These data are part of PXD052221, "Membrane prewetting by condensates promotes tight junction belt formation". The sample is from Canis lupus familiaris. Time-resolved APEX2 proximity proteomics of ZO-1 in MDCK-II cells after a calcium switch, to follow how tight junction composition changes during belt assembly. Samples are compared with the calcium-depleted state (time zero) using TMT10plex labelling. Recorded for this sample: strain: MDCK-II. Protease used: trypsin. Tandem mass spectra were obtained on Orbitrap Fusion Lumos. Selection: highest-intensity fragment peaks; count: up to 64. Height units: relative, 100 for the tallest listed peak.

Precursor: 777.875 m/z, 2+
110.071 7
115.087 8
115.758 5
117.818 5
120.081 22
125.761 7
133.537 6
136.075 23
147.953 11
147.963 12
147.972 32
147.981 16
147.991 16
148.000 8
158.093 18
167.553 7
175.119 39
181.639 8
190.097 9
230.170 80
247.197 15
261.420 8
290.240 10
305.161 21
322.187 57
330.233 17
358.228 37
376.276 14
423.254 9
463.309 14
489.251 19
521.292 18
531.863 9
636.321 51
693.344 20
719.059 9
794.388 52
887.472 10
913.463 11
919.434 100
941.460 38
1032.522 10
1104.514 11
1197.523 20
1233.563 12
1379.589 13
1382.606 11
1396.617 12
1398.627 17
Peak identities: [(919.434, "y7"), (230.170, "cleaved tag"), (322.187, "y2"), (794.388, "b5"), (636.321, "b3"), (175.119, "y1"), (941.460, "b6"), (358.228, "b1"), (136.075, "imm. Y"), (120.081, "imm. F"), (305.161, "y2-NH3"), (693.344, "b4"), (1197.523, "y9"), (158.093, "y1-NH3"), (521.292, "b2"), (330.233, "a1"), (1233.563, "b8"), (913.463, "a6"), (1104.514, "b7")]
Assignment: [TMT6plex]-QYDGTFYEFR (confidence 99%)
Chemical formula: C70[13C]4H100N15[15N]O21
Calculated monoisotopic mass: 1553.7353 Da
Order not shown by the fragments: none